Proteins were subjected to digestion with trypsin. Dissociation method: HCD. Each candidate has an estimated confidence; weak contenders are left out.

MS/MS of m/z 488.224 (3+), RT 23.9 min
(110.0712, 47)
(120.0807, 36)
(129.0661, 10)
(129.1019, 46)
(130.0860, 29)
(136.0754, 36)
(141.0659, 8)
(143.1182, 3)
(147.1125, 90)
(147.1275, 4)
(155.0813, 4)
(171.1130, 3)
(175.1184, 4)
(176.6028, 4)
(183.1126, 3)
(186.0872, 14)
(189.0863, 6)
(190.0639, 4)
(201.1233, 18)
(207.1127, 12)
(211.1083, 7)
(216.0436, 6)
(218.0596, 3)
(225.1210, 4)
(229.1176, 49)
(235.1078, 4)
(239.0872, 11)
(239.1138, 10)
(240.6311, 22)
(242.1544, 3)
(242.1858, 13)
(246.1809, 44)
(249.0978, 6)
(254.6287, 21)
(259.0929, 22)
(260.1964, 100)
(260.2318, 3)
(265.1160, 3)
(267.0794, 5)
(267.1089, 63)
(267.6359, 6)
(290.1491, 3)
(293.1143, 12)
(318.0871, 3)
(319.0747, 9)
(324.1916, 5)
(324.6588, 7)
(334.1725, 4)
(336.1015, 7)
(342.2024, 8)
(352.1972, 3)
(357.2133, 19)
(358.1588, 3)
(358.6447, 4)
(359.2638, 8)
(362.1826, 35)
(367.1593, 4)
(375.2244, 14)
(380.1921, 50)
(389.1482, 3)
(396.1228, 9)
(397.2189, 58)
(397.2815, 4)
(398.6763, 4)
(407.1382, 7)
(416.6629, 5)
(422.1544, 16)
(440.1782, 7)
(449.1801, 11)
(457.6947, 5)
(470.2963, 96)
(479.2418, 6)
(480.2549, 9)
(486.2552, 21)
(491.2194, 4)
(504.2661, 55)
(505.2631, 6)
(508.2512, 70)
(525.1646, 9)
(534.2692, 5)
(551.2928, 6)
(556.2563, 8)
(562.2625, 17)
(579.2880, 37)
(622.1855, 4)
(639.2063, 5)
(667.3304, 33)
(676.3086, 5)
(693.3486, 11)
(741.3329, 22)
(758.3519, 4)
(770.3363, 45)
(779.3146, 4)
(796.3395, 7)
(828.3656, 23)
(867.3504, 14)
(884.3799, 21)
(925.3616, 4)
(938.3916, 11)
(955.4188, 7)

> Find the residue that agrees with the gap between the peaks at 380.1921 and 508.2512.
It works out to 128.0591, which fits glutamine (Q) (residue mass 128.0586).

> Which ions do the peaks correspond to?
y1 147.1125, y2 246.1809, y3 375.2244, y4 504.2661, y5 667.3304, y6 770.3363, y7 884.3799, y8 955.4188, b2 267.1089, b3 380.1921, b4 508.2512, b4++ 254.6287, b5 579.2880, b5++ 290.1491, b7 796.3395, b7++ 398.6763, y1-H2O 129.1019, y1-NH3 130.0860, y3-H2O 357.2133, y4-H2O 486.2552, y7-NH3 867.3504, y8-NH3 938.3916, b2-H2O 249.0978, b3-H2O 362.1826, b4-NH3 491.2194, b5-NH3 562.2625, b6-NH3 676.3086, b7-NH3 779.3146, a2 239.1138, a3 352.1972, a4 480.2549, a5 551.2928, internal-AN 186.0872, internal-NC-CO 190.0639, internal-EV-CO 201.1233, internal-EV-H2O 211.1083, internal-NC 218.0596, internal-EV 229.1176, internal-EE 259.0929, internal-YE-CO 265.1160, internal-CY 267.0794, internal-YE 293.1143, internal-EEV 358.1588, internal-CYE 396.1228, internal-YEE 422.1544, internal-CYEE 525.1646, imm(H) 110.0712, imm(Y) 136.0754

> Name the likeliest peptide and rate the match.
HELQANCYEEVK
Est. probability: 99%

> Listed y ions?
y1, y2, y3, y4, y5, y6, y7 and y8.

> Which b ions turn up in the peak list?
b2, b3, b4, b5 and b7.